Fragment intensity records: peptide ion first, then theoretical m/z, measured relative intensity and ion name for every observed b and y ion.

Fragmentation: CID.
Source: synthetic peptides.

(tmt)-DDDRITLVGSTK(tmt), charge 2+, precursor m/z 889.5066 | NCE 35
345.20=5 = b1;
376.28=7 = y1;
460.22=13 = b2;
477.32=6 = y2;
564.36=4 = y3;
575.25=19 = b3;
602.38=48 = y9^2;
621.38=23 = y4;
651.35=7 = b10^2;
659.90=100 = y10^2;
701.87=2 = b11^2;
717.41=82 = y11^2;
720.45=11 = y5;
731.35=6 = b4;
833.53=7 = y6;
844.44=3 = b5;
934.58=10 = y7;
945.48=2 = b6;
1047.66=11 = y8;
1058.57=4 = b7;
1157.64=9 = b8;
1203.76=20 = y9;
1214.66=2 = b9;
1301.69=2 = b10;
1318.79=12 = y10;
1402.74=2 = b11;
1433.82=5 = y11

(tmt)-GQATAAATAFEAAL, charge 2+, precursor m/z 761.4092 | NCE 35
415.25=9 = b2;
550.29=18 = y5;
621.32=18 = y6;
658.37=18 = b5;
722.37=18 = y7;
729.41=100 = b6;
793.41=9 = y8;
800.45=55 = b7;
864.45=9 = y9;
901.49=27 = b8;
972.53=55 = b9;
1119.60=18 = b10

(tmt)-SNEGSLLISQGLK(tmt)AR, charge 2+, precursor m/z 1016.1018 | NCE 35
317.20=4 = b1;
431.25=8 = b2;
551.35=2 = y8^2;
560.29=29 = b3;
603.41=10 = y3;
617.31=12 = b4;
704.34=29 = b5;
707.95=4 = y11^2;
716.50=8 = y4;
736.46=31 = y12^2;
773.52=24 = y5;
800.98=8 = y13^2;
817.43=53 = b6;
858.00=18 = y14^2;
893.53=27 = b13^2;
901.58=27 = y6;
929.05=37 = b14^2;
930.51=78 = b7;
988.61=100 = y7;
1043.59=39 = b8;
1101.69=43 = y8;
1130.63=10 = b9;
1214.78=29 = y9;
1258.68=8 = b10;
1315.71=10 = b11;
1327.86=16 = y10;
1414.89=8 = y11;
1428.79=6 = b12;
1471.92=37 = y12;
1600.96=6 = y13;
1715.00=10 = y14;
1786.05=6 = b13;
1857.08=20 = b14